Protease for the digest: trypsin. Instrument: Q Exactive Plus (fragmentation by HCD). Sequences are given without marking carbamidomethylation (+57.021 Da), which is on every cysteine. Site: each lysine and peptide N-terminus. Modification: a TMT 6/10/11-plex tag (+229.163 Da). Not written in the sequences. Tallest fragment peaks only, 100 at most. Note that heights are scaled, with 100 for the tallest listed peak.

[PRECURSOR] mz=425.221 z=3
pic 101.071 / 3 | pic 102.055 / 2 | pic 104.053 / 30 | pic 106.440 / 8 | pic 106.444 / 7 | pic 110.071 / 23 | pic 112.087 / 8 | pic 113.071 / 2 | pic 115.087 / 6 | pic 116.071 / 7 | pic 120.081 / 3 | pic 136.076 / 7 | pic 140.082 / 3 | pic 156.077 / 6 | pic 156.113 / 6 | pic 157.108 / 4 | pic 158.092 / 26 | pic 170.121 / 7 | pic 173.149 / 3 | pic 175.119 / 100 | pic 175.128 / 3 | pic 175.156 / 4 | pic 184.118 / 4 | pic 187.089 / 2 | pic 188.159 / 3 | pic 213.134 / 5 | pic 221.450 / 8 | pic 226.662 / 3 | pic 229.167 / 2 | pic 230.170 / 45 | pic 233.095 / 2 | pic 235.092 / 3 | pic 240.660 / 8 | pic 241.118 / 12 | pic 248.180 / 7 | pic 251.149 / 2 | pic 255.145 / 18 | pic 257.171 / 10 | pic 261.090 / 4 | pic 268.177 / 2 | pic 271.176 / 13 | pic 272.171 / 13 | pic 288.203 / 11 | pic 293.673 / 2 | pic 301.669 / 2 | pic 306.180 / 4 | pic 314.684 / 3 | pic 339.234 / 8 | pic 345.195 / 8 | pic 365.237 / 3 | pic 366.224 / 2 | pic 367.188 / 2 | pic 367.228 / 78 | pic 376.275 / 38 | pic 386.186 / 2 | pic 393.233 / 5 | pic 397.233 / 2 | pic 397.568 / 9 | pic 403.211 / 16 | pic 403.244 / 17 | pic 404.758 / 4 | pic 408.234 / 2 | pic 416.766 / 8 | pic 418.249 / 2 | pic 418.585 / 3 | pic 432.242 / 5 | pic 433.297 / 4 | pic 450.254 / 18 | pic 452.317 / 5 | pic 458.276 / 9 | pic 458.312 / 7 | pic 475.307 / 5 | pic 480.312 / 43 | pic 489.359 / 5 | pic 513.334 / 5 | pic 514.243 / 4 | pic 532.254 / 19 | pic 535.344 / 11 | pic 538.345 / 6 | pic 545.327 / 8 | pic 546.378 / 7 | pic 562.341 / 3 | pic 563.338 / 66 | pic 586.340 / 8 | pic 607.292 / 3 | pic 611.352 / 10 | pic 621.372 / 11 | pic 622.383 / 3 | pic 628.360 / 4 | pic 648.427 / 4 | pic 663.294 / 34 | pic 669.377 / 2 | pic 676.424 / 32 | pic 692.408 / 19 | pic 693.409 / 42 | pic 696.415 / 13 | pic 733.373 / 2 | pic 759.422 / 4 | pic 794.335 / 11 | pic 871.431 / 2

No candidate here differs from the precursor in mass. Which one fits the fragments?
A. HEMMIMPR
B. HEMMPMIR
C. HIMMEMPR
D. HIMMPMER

C; HIMMEMPR. b and y ions that find a matching peak: 6 for A, 4 for B, 13 for C and 10 for D.

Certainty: very strong
Ion assignments: 102.055 imm E, 104.053 imm M, 110.071 imm H, 112.087 imm R-NH3, 157.108 y(1)-H2O, 158.092 y(1)-NH3, 175.119 y(1), 184.118 b(1) 2+, 230.170 cleaved tag, 233.095 int ME-CO, 240.660 b(2) 2+, 255.145 y(2)-NH3, 261.090 int ME, 272.171 y(2), 306.180 b(3) 2+, 339.234 a(1), 367.228 b(1), 386.186 y(3)-NH3, 403.211 y(3), 452.317 a(2), 480.312 b(2), 514.243 y(4)-H2O, 532.254 y(4), 611.352 b(3), 663.294 y(5), 794.335 y(6), 871.431 b(5)